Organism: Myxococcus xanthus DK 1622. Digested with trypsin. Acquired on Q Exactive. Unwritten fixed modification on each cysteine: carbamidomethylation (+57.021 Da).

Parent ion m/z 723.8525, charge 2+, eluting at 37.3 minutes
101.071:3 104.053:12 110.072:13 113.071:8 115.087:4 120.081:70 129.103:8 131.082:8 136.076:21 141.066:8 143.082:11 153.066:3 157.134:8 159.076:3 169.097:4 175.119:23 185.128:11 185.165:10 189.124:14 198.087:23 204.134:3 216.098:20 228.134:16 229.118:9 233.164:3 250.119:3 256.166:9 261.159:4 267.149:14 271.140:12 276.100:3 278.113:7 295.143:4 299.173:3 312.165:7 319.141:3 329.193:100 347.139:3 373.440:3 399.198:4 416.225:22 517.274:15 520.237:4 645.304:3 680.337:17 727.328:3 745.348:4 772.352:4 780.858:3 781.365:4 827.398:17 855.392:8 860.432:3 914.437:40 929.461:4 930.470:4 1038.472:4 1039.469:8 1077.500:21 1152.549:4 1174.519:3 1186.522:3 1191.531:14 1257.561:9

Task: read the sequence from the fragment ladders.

Precursor m/z 723.8525 at 2+ works out to 1445.690 Da neutral mass.

The y series goes from the C-terminus, and its starting value is water plus a proton (19.018):
y1 175.119: +156.101 = R
y(n) 416.225: +241.106 = an unresolved gap
y(n) 517.274: +101.049 = T
y(n) 680.337: +163.063 = Y
y(n) 827.398: +147.061 = F
y(n) 914.437: +87.039 = S
y(n) 1077.500: +163.063 = Y
What is left from the last y ion to MH+: 369.20 = an unresolved gap

Start at 1.007 (a proton) and follow the b series from the N-terminus:
b2 143.082: +142.075 = a mass that would fit A + A
b3 256.166: +113.084 = L/I

Given the precursor mass, the b ion at 256.166 and the y ion at 1077.500 break bonds that are 114.04 apart: N

What the steps support is <142.075>LNYSFYT<241.106>R; they leave the rest open. Read L as L or I.

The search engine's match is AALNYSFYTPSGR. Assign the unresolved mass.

AA weighs 142.074, for the gap of 142.075.
PSG weighs 241.106, for the gap of 241.106.
The whole peptide comes to 1445.694 Da, against 1445.690 measured.

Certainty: 0.98
Annotated peaks: 115.087 a2, 120.081 imm. F, 136.076 imm. Y, 143.082 b2, 157.134 int AL-CO, 175.119 y1, 185.128 int AL, 228.134 int LN, 250.119 int NY-CO, 256.166 b3, 278.113 int NY, 299.173 int ALN, 399.198 y4-NH3, 416.225 y4, 517.274 y5, 680.337 y6, 827.398 y7, 914.437 y8, 1077.500 y9, 1174.519 y10-NH3
Looks chimeric with: ASGMFLYNTNHALTAEDPGR [z=3] - 159.076 b2, 216.098 b3, 329.193 y3, 347.139 b4, 745.348 y7